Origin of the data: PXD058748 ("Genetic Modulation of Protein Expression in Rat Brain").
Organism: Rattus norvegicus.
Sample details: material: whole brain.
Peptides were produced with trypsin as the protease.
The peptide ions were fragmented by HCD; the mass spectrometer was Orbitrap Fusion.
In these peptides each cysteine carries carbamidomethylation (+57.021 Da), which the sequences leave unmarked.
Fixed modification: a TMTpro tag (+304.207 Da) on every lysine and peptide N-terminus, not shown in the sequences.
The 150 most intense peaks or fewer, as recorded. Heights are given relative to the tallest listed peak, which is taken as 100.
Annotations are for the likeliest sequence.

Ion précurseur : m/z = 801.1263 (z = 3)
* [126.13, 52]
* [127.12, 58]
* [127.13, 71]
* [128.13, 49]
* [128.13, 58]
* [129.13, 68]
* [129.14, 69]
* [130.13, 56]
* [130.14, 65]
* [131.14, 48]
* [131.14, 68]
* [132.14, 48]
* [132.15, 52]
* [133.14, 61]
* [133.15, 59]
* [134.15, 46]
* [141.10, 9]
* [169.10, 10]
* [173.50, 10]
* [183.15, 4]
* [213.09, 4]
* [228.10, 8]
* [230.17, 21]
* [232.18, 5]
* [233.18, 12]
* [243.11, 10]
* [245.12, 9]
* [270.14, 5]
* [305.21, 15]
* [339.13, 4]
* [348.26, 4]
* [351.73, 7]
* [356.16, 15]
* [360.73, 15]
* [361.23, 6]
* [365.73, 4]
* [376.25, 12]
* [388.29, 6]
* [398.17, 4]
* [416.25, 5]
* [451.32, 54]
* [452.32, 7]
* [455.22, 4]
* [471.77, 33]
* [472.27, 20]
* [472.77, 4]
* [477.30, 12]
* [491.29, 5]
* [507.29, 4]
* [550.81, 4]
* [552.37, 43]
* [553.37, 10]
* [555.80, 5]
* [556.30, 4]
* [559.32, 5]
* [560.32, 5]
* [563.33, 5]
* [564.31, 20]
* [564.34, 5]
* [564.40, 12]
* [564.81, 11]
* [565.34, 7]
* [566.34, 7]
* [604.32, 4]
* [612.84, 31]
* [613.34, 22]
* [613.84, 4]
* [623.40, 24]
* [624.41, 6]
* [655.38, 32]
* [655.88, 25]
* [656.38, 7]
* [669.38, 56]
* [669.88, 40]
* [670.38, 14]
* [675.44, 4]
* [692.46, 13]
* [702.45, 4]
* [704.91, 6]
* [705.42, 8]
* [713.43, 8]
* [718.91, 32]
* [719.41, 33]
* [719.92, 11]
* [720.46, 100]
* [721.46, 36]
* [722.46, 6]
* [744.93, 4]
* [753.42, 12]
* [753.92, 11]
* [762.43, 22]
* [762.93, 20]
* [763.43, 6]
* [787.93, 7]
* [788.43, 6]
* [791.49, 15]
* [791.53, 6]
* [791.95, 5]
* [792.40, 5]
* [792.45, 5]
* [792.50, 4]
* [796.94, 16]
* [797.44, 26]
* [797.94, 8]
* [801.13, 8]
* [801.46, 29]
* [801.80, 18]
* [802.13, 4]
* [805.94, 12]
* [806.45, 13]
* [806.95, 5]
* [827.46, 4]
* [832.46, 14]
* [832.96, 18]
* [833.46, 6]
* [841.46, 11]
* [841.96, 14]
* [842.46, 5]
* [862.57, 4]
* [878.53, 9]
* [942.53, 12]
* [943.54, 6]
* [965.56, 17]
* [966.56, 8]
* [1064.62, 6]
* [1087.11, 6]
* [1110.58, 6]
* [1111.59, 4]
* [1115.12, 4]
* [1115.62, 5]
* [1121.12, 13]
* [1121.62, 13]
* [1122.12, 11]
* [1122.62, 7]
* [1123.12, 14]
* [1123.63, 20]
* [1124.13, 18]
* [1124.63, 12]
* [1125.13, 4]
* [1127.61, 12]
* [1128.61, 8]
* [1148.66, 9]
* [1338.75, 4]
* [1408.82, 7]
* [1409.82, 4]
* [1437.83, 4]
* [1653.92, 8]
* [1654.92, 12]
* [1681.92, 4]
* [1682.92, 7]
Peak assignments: 451.32 (y(1)); 552.37 (y(2)); 623.40 (y(3)); 720.46 (y(4)); 360.73 (y(4) 2+); 791.49 (y(5)); 878.53 (y(6)); 965.56 (y(7)); 1064.62 (y(8)); 787.93 (y(13) 2+); 376.25 (b(1)); 477.30 (b(2)); 365.73 (b(4) 2+); 942.53 (b(6)); 471.77 (b(6) 2+); 507.29 (b(7) 2+); 1127.61 (b(8)); 564.31 (b(8) 2+); 612.84 (b(9) 2+); 669.38 (b(10) 2+); 718.91 (b(11) 2+); 762.43 (b(12) 2+); 805.94 (b(13) 2+); 1681.92 (b(14)); 841.46 (b(14) 2+); 702.45 (y(4)-H2O); 351.73 (y(4)-H2O 2+); 1653.92 (y(14)-H2O); 827.46 (y(14)-H2O 2+); 713.43 (b(4)-NH3); 1110.58 (b(8)-NH3); 555.80 (b(8)-NH3 2+); 604.32 (b(9)-NH3 2+); 753.42 (b(12)-H2O 2+); 796.94 (b(13)-H2O 2+); 832.46 (b(14)-H2O 2+); 348.26 (a(1)); 801.13 (prec 3+); 141.10 (int. AP-CO); 169.10 (int. AP); 213.09 (int. PD); 270.14 (int. PAT); 398.17 (int. PDAN); 305.21 (cleaved tag); 126.13 (reporter ion); 127.12 (reporter ion); 127.13 (reporter ion); 128.13 (reporter ion); 128.13 (reporter ion); 129.13 (reporter ion); 129.14 (reporter ion); 130.13 (reporter ion); 130.14 (reporter ion); 131.14 (reporter ion); 131.14 (reporter ion); 132.14 (reporter ion); 132.15 (reporter ion); 133.14 (reporter ion); 133.15 (reporter ion); 134.15 (reporter ion); 361.23 (y(4) 2+ isotope); 452.32 (y(1) isotope); 472.27 (b(6) 2+ isotope); 472.77 (b(6) 2+ 2nd isotope); 553.37 (y(2) isotope); 556.30 (b(8)-NH3 2+ isotope); 564.81 (b(8) 2+ isotope); 613.34 (b(9) 2+ isotope); 613.84 (b(9) 2+ 2nd isotope); 624.41 (y(3) isotope); 669.88 (b(10) 2+ isotope); 670.38 (b(10) 2+ 2nd isotope); 719.41 (b(11) 2+ isotope); 719.92 (b(11) 2+ 2nd isotope); 721.46 (y(4) isotope); 722.46 (y(4) 2nd isotope); 753.92 (b(12)-H2O 2+ isotope); 762.93 (b(12) 2+ isotope); 763.43 (b(12) 2+ 2nd isotope); 788.43 (y(13) 2+ isotope); 797.44 (b(13)-H2O 2+ isotope); 797.94 (b(13)-H2O 2+ 2nd isotope); 806.45 (b(13) 2+ isotope); 806.95 (b(13) 2+ 2nd isotope); 832.96 (b(14)-H2O 2+ isotope); 833.46 (b(14)-H2O 2+ 2nd isotope); 841.96 (b(14) 2+ isotope); 842.46 (b(14) 2+ 2nd isotope); 943.54 (b(6) isotope); 966.56 (y(7) isotope); 1111.59 (b(8)-NH3 isotope); 1128.61 (b(8) isotope); 1654.92 (y(14)-H2O isotope); 1682.92 (b(14) isotope)
Top candidate: ATPRPDANPLVSSAPATK
Chance of being right: 99%
PTMs: only the fixed ones | Chemical formula: C93[13C]14H179N25[15N]4O32 | Calculated monoisotopic mass: 2400.3622 Da | Precursor error: -2.1 ppm | Neutral mass: 2400.357 Da | Residues whose order the peaks leave open: P3-R4